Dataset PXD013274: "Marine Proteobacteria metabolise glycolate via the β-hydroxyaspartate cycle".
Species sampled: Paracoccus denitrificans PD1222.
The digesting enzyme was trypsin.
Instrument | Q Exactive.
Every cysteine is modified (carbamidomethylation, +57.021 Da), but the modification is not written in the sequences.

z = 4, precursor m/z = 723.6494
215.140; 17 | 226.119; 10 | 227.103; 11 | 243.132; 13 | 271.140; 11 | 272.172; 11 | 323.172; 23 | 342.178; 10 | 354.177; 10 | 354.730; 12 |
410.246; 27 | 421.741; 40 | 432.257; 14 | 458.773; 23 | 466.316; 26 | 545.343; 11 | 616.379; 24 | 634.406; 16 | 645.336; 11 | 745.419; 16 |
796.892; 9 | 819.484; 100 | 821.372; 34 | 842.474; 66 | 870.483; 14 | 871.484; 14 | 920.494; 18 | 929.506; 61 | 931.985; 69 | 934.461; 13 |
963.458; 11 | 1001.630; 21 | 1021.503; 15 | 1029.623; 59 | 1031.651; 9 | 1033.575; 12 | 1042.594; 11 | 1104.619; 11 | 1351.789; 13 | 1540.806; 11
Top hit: RPIVPAGQPLPPQPSANEISPEALASVR
Certainty: 0.90
Mods: none; Elemental formula: C128H211N37O39; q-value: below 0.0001; From protein: GcrA cell cycle regulator (Pden_2043, A1B3P1); Taxon: Paracoccus denitrificans; Observed mass: 2890.568 Da
Peak identities:
int(QP): 226.119
int(PE): 227.103
int(PPQ): 323.172
int(PAGQ): 354.177
b8^2: 410.246
y8^2: 421.741
y4: 432.257
b9^2: 458.773
b4: 466.316
y5: 545.343
y6: 616.379
b6: 634.406
y7: 745.419
b8: 819.484
y8: 842.474
y9: 929.506
y18^2: 931.985
a10: 1001.630
b10: 1029.623
y10: 1042.594
b13: 1351.789
y15: 1540.806